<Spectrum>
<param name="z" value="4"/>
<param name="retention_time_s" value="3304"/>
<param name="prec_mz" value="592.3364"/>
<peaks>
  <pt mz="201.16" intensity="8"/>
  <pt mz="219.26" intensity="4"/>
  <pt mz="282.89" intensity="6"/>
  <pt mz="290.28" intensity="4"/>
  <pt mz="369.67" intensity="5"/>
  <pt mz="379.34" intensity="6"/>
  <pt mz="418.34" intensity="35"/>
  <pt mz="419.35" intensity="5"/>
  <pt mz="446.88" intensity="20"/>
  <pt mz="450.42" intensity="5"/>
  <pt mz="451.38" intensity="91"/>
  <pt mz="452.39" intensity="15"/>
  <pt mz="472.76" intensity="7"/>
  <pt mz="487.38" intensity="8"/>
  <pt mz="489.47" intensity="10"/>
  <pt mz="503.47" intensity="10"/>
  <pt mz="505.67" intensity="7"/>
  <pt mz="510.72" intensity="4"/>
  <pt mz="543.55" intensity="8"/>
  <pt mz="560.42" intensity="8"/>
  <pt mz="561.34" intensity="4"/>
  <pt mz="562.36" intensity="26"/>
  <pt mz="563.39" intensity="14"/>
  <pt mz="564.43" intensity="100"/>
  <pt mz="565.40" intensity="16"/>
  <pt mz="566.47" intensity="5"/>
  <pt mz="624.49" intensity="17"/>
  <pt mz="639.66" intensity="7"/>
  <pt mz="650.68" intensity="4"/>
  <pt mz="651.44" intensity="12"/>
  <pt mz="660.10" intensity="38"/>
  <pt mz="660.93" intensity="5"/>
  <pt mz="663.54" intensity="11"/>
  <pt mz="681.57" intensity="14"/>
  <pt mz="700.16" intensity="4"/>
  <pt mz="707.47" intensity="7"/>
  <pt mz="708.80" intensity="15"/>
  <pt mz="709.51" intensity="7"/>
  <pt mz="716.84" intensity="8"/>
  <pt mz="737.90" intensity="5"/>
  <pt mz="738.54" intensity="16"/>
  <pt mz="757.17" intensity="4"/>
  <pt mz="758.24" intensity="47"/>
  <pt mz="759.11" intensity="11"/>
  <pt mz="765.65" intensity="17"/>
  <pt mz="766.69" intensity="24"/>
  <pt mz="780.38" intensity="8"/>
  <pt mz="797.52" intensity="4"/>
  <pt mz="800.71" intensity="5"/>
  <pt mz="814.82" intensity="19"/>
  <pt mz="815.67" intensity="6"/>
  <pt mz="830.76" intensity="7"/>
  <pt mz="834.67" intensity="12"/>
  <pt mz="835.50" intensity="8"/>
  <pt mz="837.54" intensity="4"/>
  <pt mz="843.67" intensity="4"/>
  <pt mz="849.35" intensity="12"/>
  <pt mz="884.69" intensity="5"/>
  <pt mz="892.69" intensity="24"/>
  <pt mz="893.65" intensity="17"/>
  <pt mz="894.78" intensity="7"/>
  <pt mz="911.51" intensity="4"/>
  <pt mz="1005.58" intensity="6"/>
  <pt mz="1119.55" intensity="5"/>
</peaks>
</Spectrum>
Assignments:
451.38,y1+ +K(+304.21)
564.43,y2+ +I
282.89,y2++
663.54,y3+ +V
837.54,y5+ +SS
624.49,y9++
681.57,y10++ +N
737.90,y11++ +I
766.69,y12++ +G
830.76,y13++ +Q
418.34,b1+ +(+304.21)-L
707.47,b3+ +C(+57.02)E
446.88,b5++ +QG
1005.58,b6+ +I
503.47,b6++
1119.55,b7+ +N
708.80,b10++ +PEA
765.65,b11++ +L
452.39,y1+ iso1
565.40,y2+ iso1
Interpretation: (+304.21)-LC(+57.02)EQGINPEALSSVIK(+304.21)
Reliability: 99%
Calculated mass: 2365.3137 Da
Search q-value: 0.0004
Protein match: Mitotic spindle organizing protein 1 (Mzt1, A0A8I5ZZ71)
Residues: 47-62
Observed mass: 2365.316 Da
Residues the ladder does not order: C2-E3, P8-A10

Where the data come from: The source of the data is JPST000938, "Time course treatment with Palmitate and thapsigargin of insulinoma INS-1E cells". The sample analysed here came from Rattus rattus. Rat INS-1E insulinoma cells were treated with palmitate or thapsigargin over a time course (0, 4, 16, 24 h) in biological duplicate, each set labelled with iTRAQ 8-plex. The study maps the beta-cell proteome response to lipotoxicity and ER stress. Sample conditions: material: INS-1E insulinoma cells; strain: INS-1E. The protease here was trypsin. Data were collected with CID fragmentation on LTQ Orbitrap Velos. Expect fragment mass errors of up to 0.5 m/z.